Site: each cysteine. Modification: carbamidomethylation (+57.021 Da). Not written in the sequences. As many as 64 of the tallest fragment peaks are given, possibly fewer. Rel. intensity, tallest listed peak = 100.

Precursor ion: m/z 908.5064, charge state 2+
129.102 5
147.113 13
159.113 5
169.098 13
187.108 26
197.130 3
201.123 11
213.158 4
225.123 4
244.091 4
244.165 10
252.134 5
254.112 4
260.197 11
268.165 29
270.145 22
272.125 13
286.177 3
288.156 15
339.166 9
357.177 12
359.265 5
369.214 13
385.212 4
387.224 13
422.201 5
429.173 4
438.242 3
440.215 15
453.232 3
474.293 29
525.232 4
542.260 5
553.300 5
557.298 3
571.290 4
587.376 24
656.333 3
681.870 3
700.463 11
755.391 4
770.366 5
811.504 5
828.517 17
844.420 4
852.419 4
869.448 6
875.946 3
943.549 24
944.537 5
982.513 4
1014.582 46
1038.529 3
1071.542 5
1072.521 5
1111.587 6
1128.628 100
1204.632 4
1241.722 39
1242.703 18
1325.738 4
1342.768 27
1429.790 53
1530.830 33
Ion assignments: 129.102 is y_1-H2O; 147.113 is y_1; 159.113 is a_2; 169.098 is b_2-H2O; 187.108 is b_2; 201.123 is internal VT; 213.158 is internal VI; 244.091 is internal DQ; 260.197 is y_2; 268.165 is b_3-H2O; 270.145 is internal SVT-H2O; 286.177 is b_3; 288.156 is internal SVT; 357.177 is internal DQL; 359.265 is y_3; 369.214 is b_4-H2O; 387.224 is b_4; 429.173 is internal NADQ; 474.293 is y_4; 557.298 is b_6-H2O; 587.376 is y_5; 700.463 is y_6; 828.517 is y_7; 943.549 is y_8; 1014.582 is y_9; 1128.628 is y_10; 1241.722 is y_11; 1325.738 is y_12-NH3; 1342.768 is y_12; 1429.790 is y_13; 1530.830 is y_14
Interpretation: VSVTSTLNADQLLDVIK, 0.99
Elemental formula: C79H138N20O28 | Calculated mass: 1814.9989 Da | Precursor error: -0.4 ppm | Matched intensity: 77% | Bonds covered: 15 of 16 | Protein's organism: Trichoplusia ni | Observed mass: 1814.998 Da

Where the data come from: Organisms in this study: Spodoptera frugiperda and Trichoplusia ni. Sample conditions: strain: High Five; material: cells; extract: tryptic peptides, high pH reversed-phase prefractionated; method: MaxQuant Andromeda peak list, HCD FTMS. The proteins were cleaved with trypsin. Fragment peaks have been charge-reduced to 1+ wherever their charge could be determined.